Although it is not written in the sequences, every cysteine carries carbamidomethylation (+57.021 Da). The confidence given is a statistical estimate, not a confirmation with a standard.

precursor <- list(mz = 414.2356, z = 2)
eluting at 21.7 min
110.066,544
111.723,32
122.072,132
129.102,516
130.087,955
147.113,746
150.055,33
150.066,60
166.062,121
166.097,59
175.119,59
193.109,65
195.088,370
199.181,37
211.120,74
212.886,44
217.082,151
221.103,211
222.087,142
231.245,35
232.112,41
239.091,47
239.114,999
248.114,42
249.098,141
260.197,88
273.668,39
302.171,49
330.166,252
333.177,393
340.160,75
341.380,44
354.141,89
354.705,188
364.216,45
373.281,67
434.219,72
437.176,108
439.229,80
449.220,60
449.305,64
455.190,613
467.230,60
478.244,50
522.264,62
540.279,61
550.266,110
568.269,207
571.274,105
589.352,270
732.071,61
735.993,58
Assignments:
y1-H2O	129.10
y1-NH3	130.09
y1	147.11
a2	211.12
internal TD	217.08
b2-H2O	221.10
b2	239.11
y2	260.20
internal TDL	330.17
b3	340.16
internal HTD	354.14
y6-H2O 2+	354.71
y3	373.28
b4-H2O	437.18
b4	455.19
a5	540.28
b5-H2O	550.27
b5	568.27
y5	589.35
ID: THTDLIK
ID confidence: 99%
Alternatives: -
Elemental formula: C36H62N10O12; Precursor mass error: +2.1 ppm; Matched intensity: 64%

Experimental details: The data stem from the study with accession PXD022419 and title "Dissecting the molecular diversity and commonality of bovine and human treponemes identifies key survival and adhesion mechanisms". Sample details: organism: Treponema pedis; material: cell pellet. Digestion was done with trypsin. The mass spectrometer used for acquisition was Q Exactive.